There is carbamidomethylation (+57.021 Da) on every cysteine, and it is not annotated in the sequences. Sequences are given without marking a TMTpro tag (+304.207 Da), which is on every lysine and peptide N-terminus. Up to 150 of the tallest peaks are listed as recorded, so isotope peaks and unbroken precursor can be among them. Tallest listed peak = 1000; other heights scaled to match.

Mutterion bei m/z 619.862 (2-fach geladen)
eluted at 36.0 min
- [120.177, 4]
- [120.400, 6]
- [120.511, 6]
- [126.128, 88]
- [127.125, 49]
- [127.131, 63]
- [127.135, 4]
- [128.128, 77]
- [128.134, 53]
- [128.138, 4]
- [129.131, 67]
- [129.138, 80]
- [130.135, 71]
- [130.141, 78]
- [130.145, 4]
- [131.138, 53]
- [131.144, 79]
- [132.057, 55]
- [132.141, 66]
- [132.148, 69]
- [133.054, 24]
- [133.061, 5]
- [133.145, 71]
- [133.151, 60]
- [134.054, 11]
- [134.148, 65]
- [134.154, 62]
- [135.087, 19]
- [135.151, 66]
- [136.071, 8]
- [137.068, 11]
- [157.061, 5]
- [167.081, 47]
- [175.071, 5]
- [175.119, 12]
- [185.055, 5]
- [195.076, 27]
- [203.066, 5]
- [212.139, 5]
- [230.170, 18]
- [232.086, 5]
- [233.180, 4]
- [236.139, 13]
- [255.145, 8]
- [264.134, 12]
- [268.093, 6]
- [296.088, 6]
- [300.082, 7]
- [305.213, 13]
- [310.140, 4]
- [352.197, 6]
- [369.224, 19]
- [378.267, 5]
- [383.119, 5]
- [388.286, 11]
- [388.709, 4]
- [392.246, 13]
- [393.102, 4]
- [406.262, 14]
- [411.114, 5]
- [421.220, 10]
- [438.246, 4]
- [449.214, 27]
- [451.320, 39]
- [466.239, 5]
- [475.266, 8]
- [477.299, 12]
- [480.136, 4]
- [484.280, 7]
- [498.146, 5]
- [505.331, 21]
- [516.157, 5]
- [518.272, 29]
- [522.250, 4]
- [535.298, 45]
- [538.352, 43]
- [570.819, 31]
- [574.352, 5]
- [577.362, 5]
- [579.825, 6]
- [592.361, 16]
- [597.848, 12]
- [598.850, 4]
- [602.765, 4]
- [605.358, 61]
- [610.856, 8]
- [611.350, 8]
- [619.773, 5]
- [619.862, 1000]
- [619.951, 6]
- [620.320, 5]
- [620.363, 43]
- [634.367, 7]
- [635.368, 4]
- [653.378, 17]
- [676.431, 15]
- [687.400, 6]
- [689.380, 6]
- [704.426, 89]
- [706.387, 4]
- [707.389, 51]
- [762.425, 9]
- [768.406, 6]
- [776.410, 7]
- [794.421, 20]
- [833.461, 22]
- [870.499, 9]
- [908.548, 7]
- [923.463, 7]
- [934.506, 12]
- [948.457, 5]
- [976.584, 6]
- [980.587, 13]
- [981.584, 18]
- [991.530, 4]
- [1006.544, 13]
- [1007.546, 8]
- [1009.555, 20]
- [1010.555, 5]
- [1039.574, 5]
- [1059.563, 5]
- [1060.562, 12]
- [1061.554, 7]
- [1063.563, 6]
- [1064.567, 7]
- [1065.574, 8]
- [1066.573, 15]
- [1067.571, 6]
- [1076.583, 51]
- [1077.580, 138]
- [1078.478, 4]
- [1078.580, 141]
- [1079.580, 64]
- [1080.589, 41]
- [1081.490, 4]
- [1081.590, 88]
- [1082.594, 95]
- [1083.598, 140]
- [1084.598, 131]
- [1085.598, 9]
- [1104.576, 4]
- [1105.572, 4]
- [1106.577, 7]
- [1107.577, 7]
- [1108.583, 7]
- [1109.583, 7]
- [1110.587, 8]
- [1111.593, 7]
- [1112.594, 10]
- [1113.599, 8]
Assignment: TAQVPS(-h2o)PPR (90%)
Mods: dehydration on S6; Formula: C49[13C]7H92N14[15N]2O15; Calculated mass: 1237.7104 Da; Cleavages seen: 7 of 8; Protein: Apoptotic chromatin condensation inducer in the nucleus (ACIN1, Q9UKV3); Residues: 999-1007
Ions assigned:
- 126.128: tag reporter
- 127.125: tag reporter
- 127.131: tag reporter
- 127.135: tag reporter
- 128.128: tag reporter
- 128.134: tag reporter
- 128.138: tag reporter
- 129.131: tag reporter
- 129.138: tag reporter
- 130.135: tag reporter
- 130.141: tag reporter
- 130.145: tag reporter
- 131.138: tag reporter
- 131.144: tag reporter
- 132.141: tag reporter
- 132.148: tag reporter
- 133.145: tag reporter
- 133.151: tag reporter
- 134.148: tag reporter
- 134.154: tag reporter
- 135.151: tag reporter
- 175.119: y1
- 255.145: y2-NH3
- 264.134: internal-PS(-h2o)P
- 305.213: cleaved tag
- 352.197: y3-NH3
- 369.224: y3
- 378.267: a1
- 406.262: b1
- 421.220: y4-NH3
- 438.246: y4
- 477.299: b2
- 518.272: y5-NH3
- 535.298: y5
- 577.362: a3
- 605.358: b3
- 610.856: precursor-H2O++
- 611.350: precursor-NH3++
- 619.862: precursor++
- 620.363: precursor++ isotope
- 634.367: y6
- 635.368: y6 isotope
- 676.431: a4
- 687.400: b4-NH3
- 704.426: b4
- 762.425: y7
- 833.461: y8
- 870.499: b6

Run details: Organism: Homo sapiens. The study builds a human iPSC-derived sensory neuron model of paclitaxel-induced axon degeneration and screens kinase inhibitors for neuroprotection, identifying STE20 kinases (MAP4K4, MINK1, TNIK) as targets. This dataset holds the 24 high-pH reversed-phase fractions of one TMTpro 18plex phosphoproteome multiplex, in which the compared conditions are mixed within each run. Recorded for this sample: run type: fraction series; extract: Fe-NTA phosphopeptide enrichment; fraction: 11. Digestion protease: trypsin. Instrument used: Orbitrap Ascend. Fragmentation used: HCD.